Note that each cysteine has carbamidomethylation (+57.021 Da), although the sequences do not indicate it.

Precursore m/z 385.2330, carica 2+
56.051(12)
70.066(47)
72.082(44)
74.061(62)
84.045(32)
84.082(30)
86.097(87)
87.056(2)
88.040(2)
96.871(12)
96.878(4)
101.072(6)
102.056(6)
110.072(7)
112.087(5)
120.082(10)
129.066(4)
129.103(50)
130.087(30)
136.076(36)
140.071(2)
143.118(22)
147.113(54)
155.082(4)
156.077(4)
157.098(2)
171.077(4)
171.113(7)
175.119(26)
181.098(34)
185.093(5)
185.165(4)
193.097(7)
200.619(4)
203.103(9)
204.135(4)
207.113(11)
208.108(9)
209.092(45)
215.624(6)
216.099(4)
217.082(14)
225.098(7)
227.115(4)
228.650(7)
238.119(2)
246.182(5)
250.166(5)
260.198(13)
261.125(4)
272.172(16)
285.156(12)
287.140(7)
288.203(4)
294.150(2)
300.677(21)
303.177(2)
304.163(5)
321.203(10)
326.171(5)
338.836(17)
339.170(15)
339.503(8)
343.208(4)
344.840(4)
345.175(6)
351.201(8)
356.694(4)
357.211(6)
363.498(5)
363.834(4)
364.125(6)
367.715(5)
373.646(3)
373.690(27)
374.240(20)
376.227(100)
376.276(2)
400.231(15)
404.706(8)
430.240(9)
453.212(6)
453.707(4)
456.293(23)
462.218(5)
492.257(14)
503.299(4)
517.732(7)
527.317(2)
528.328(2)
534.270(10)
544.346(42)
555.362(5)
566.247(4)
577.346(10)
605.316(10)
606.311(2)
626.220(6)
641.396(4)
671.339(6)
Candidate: QPGLNLK
Estimated confidence: very strong
Molecular formula: C34H60N10O10
Calculated monoisotopic mass: 768.4494 Da
Mass error: +2.7 ppm
Explained intensity: 46%
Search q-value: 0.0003
Precursor neutral mass: 768.451 Da
Order taken from the database: G3-L4
Peak labels:
m/z 70.066: imm. P
m/z 84.045: imm. Q-NH3
m/z 84.082: imm. K-NH3
m/z 86.097: imm. L/I
m/z 87.056: imm. N
m/z 101.072: a1
m/z 129.103: y1-H2O
m/z 130.087: y1-NH3
m/z 147.113: y1
m/z 208.108: b2-H2O
m/z 209.092: b2-NH3
m/z 260.198: y2
m/z 285.156: internal GLN
m/z 321.203: y6(2+)
m/z 357.211: y3-NH3
m/z 374.240: y3
m/z 376.227: precursor-H2O(2+)
m/z 492.257: b5-H2O
m/z 527.317: y5-NH3
m/z 544.346: y5
m/z 641.396: y6

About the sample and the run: Proteins were cut into peptides with trypsin. Acquired on Q Exactive with HCD.